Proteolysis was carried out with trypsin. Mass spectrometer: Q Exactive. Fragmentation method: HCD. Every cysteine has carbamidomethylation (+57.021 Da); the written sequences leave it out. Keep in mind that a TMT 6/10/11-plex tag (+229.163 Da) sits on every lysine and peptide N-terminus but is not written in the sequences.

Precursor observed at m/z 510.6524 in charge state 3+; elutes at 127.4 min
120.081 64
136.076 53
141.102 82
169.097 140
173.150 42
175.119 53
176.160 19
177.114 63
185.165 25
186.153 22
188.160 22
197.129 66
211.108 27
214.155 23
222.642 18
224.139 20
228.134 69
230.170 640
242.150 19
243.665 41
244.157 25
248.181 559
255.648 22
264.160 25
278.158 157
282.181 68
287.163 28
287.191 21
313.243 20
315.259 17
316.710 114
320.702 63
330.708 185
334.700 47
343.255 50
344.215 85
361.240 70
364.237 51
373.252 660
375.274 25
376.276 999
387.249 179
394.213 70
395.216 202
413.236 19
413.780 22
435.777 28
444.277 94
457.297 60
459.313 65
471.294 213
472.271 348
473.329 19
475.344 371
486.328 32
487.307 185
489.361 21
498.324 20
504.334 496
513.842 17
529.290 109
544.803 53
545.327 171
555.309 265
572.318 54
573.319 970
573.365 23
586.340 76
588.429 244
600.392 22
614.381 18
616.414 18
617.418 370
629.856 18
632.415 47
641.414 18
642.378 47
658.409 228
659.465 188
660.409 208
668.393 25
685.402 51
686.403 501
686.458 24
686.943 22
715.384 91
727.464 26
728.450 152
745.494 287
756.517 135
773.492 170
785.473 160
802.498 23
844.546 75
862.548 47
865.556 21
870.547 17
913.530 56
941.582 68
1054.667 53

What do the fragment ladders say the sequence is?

The precursor sits at m/z 510.6524 with charge 3+, so the neutral mass is 1528.935 Da.

y ions read from the C-terminal end; the starting point is water plus a proton (19.018):
y1 376.276: +357.258 = K(+229.16)
y2 504.334: +128.058 = Q
y3 617.418: +113.084 = L/I
y5 844.546: +227.128 = a mass that would fit A + R, or L/I + N, or Q + V
The last y ion falls 685.40 short of MH+, which corresponds to an unassigned stretch

We read the b series from the N-terminus, starting from a proton (1.007):
b1 287.191: +286.184 = G with the terminal +229.16
b2 344.215: +57.024 = G
b3 472.271: +128.056 = Q
b4 573.319: +101.048 = T
b5 686.403: +113.084 = L/I
b6 785.473: +99.070 = V
b7 913.530: +128.057 = Q
From the last b ion to the whole peptide (MH+ - H2O): 598.40 = an unassigned stretch

The assignment is GGQTIVQLQK, and calculation gives its mass as 1528.934 Da. These steps cannot tell L from I.

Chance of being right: 0.99
Fragment annotation:
230.170: tag ion
244.157: y2-NH3 2+
287.191: b1
344.215: b2
376.276: y1
444.277: a3
472.271: b3
487.307: y2-NH3
504.334: y2
545.327: a4
555.309: b4-H2O
573.319: b4
600.392: y3-NH3
617.418: y3
658.409: a5
668.393: b5-H2O
686.403: b5
727.464: y4-H2O
728.450: y4-NH3
785.473: b6
844.546: y5
913.530: b7